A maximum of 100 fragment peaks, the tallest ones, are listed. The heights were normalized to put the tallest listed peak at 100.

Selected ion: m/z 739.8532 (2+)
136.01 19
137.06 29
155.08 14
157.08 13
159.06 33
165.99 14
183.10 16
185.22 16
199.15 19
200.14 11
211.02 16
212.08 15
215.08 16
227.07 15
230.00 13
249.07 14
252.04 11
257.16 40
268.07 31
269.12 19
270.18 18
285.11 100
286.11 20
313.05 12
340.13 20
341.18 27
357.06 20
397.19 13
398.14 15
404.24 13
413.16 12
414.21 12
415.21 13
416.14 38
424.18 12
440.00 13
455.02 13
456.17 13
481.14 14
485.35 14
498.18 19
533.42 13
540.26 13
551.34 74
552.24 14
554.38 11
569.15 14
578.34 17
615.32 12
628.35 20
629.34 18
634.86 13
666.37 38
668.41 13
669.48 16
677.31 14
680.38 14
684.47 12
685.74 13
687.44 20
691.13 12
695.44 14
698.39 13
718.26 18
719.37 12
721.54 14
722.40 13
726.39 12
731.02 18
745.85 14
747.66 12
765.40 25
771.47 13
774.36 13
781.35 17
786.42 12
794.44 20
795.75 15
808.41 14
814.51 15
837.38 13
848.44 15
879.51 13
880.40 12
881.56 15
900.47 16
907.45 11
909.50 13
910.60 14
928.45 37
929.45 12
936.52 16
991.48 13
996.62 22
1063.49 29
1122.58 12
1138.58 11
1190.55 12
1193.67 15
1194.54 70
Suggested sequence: FHMYEGYPLWK(+8.01) [almost certain]
Modifications: a heavy SILAC label on K11
Calculated mass: 1477.6944 Da
Precursor error: -1.7 ppm
Explained intensity: 35%
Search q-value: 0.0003
Protein match: Purine nucleoside phosphorylase (PNP, P00491)
Organism: Homo sapiens
Residues the ladder does not order: G6-Y7, P8-L9
Annotation:
285.11  b2
551.34  y4
1194.54  y9
257.16  a2
416.14  b3
666.37  y10^2
928.45  b7
159.06  W immonium
1063.49  y8
137.06  y1-H2O
341.18  y2
136.01  Y immonium
731.02  parent-H2O^2
900.47  y7
398.14  b3-H2O
552.24  y4+i
155.08  y1
771.47  y6
929.45  b7+i
1138.58  b9

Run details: The sample analysed here came from Homo sapiens. Experimental condition: strain: HEK293 Flp-In T-REx; material: whole cell lysate; medium: SILAC DMEM high glucose with 10% dialyzed FBS; time: 72 h after siRNA transfection; silac mix: TRABD siRNA versus non-targeting siRNA. The peptides come from proteins digested with trypsin. Tandem mass spectra were obtained on Orbitrap Ascend by means of HCD fragmentation. The fragment scans are low resolution (about ±0.5 m/z).